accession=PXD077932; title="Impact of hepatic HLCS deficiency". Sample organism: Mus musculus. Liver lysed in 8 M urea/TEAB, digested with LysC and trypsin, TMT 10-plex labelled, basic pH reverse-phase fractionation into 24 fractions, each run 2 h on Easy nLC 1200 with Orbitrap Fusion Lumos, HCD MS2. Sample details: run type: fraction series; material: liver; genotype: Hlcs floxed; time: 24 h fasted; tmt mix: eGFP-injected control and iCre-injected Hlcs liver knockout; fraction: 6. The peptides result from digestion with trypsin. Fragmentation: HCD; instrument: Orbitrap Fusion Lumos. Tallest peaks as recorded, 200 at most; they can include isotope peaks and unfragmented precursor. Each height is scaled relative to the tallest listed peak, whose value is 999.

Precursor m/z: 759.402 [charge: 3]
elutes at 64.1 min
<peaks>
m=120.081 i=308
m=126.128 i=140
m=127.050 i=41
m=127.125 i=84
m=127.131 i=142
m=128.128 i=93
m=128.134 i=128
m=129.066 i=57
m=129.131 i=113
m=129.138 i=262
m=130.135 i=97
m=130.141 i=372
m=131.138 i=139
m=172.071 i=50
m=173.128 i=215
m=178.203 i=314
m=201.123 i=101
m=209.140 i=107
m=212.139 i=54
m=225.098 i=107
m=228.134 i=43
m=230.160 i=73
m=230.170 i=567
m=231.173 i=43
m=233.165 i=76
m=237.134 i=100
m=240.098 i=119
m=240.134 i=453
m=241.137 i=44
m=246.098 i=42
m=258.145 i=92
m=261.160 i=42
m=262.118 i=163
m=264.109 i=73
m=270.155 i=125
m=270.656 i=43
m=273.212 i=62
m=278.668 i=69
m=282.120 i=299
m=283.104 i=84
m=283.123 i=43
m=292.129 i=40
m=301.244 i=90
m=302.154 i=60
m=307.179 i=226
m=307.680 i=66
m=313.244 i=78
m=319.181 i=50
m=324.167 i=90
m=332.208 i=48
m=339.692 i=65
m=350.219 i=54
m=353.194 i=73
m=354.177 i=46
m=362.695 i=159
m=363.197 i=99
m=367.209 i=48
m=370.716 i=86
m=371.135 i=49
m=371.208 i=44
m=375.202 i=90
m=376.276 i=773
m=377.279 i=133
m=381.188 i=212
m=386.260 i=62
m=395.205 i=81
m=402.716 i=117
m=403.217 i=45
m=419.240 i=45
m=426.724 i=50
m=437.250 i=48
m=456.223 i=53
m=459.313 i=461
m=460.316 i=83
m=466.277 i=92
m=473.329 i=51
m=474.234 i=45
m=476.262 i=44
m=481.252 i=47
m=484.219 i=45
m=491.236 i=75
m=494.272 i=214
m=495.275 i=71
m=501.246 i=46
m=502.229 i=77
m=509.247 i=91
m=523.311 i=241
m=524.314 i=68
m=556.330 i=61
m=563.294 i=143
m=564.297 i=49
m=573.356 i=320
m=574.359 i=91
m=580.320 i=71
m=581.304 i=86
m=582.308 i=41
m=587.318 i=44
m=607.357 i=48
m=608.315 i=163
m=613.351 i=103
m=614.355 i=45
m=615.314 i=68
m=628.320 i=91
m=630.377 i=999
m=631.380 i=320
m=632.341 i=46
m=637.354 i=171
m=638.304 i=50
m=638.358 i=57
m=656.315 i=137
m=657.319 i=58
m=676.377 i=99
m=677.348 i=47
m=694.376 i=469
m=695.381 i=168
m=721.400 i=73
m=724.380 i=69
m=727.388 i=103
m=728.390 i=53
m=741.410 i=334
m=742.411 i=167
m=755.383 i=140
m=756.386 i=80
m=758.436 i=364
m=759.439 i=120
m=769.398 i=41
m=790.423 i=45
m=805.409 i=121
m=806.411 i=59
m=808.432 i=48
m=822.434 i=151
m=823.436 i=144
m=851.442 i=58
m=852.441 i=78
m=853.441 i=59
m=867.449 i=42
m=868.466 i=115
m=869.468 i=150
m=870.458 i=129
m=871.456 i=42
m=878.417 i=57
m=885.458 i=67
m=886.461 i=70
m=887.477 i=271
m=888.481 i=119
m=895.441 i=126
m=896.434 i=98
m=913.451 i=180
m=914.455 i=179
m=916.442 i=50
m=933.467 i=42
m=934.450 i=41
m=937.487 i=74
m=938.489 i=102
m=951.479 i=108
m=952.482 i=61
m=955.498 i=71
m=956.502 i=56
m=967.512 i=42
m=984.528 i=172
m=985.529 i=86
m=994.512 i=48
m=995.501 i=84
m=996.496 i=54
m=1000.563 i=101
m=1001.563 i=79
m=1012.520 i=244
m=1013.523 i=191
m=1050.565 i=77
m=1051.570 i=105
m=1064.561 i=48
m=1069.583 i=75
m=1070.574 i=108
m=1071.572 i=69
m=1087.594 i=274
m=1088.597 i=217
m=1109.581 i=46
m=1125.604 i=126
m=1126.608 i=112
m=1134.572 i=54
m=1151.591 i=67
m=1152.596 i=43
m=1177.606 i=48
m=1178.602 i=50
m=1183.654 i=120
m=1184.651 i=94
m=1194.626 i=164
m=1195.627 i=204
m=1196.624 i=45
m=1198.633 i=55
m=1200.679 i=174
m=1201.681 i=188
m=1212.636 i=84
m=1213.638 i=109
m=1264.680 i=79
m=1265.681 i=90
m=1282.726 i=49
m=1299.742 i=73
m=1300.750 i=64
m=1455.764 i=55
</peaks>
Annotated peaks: {"120.081": "immonium F", "126.128": "reporter", "127.125": "reporter", "127.131": "reporter", "128.128": "reporter", "128.134": "reporter", "129.131": "reporter", "129.138": "reporter", "130.135": "reporter", "130.141": "reporter", "131.138": "reporter", "230.170": "whole tag", "231.173": "whole tag isotope", "240.134": "b3-H2O", "241.137": "b3-H2O isotope", "258.145": "b3", "264.109": "internal-GSH-H2O", "282.120": "internal-GSH", "283.123": "internal-GSH isotope", "319.181": "y3++", "324.167": "internal-SHV", "350.219": "internal-HVL", "375.202": "internal-IFN", "376.276": "y1", "377.279": "y1 isotope", "381.188": "internal-GSHV", "395.205": "internal-LGSH", "437.250": "internal-SHVL", "459.313": "y2-CH4SO", "460.316": "y2-CH4SO isotope", "501.246": "b5-H2O", "502.229": "b5-NH3", "523.311": "y2", "524.314": "y2 isotope", "573.356": "y3-CH4SO", "574.359": "y3-CH4SO isotope", "615.314": "b6-NH3", "630.377": "y4-CH4SO", "631.380": "y4-CH4SO isotope", "632.341": "b6", "637.354": "y3", "638.358": "y3 isotope", "677.348": "y4-NH3", "694.376": "y4", "695.381": "y4 isotope", "758.436": "y5-CH4SO", "759.439": "y5-CH4SO isotope", "805.409": "y5-NH3", "806.411": "y5-NH3 isotope", "822.434": "y5", "823.436": "y5 isotope", "885.458": "a9", "886.461": "a9 isotope", "887.477": "y6-CH4SO", "888.481": "y6-CH4SO isotope", "895.441": "b9-H2O", "913.451": "b9", "914.455": "b9 isotope", "933.467": "y6-H2O", "934.450": "y6-NH3", "951.479": "y6", "952.482": "y6 isotope", "984.528": "a10", "985.529": "a10 isotope", "994.512": "b10-H2O", "995.501": "b10-NH3", "996.496": "b10-NH3 isotope", "1000.563": "y7-CH4SO", "1001.563": "y7-CH4SO isotope", "1012.520": "b10", "1013.523": "b10 isotope", "1064.561": "y7", "1087.594": "y8-CH4SO", "1088.597": "y8-CH4SO isotope", "1125.604": "b11", "1126.608": "b11 isotope", "1134.572": "y8-NH3", "1151.591": "y8", "1152.596": "y8 isotope", "1194.626": "b12-H2O", "1195.627": "b12-H2O isotope", "1196.624": "b12-H2O 2nd isotope", "1200.679": "y9-CH4SO", "1201.681": "y9-CH4SO isotope", "1212.636": "b12", "1213.638": "b12 isotope", "1264.680": "y9", "1265.681": "y9 isotope", "1299.742": "y10-CH4SO", "1300.750": "y10-CH4SO isotope"}
Interpretation: GSIFNLGSHVLSLEQGNM(+15.99)K(+229.16) 99%
Chemical formula: C96[13C]4H163N26[15N]O31S
Explained intensity: 61%
Cleavages seen: 12 of 18
Organism: Mus musculus
Order not shown by the fragments: G1-I3, F4-L6, G7-H9